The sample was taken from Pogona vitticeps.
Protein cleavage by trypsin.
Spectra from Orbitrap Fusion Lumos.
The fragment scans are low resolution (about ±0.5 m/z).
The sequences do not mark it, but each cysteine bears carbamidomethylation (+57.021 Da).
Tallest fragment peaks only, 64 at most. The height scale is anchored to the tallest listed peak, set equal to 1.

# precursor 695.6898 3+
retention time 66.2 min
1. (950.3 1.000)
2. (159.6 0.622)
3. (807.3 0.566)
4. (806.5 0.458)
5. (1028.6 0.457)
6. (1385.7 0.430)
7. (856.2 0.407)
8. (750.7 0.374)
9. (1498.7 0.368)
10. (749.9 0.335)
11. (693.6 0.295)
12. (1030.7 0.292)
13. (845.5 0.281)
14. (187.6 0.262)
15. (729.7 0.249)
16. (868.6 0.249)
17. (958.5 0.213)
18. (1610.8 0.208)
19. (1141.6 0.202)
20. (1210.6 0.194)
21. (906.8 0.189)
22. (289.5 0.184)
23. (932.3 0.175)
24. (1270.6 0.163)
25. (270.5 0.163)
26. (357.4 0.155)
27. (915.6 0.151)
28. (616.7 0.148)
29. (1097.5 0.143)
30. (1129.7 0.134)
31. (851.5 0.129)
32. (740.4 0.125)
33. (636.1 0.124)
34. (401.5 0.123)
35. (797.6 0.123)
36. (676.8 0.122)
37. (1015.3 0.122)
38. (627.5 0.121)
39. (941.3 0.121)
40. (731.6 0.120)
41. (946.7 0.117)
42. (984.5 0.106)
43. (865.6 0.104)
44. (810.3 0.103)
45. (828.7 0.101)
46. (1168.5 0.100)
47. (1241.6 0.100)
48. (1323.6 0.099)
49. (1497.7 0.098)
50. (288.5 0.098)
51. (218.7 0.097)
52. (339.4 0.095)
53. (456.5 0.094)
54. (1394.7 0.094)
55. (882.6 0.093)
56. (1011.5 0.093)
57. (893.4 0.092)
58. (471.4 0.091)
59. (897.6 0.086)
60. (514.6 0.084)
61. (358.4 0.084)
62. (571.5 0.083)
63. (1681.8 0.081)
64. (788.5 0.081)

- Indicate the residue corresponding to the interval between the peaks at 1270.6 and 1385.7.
  A difference of 115.1 is observed; it matches aspartate (D), residue mass 115.0.

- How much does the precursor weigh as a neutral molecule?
  From (m/z − 1.00728) × 3 we get 2084.048 Da.

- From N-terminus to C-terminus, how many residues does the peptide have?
  19 residues long.

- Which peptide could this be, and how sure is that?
  SVSTVLLDEICHEEAIAAK (prob. 99%)

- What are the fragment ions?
  y7 = 731.6; y8 = 868.6; y9 = 1028.6; y10 = 1141.6; y10^2 = 571.5; y11 = 1270.6; y11^2 = 636.1; y12 = 1385.7; y12^2 = 693.6; y13 = 1498.7; y13^2 = 749.9; y14^2 = 806.5; y15^2 = 856.2; y16^2 = 906.8; y17^2 = 950.3; b14^2 = 807.3; y8-17 = 851.5; y9-17 = 1011.5; y16-18^2 = 897.6; y17-18^2 = 941.3; b8-18 or y14-18^2 = 797.6

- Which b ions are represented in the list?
  b14.

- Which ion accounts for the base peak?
  What appears at m/z 950.3 is y17^2, namely the last 17 residues (STVLLDEICHEEAIAAK), charge 2+.

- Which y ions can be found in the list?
  y7, y8, y9, y10, y11, y12, y13, y14, y15, y16 and y17.

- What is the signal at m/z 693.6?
  You are looking at y12^2 at m/z 693.6, which corresponds to the last 12 residues (DEICHEEAIAAK), charge 2+.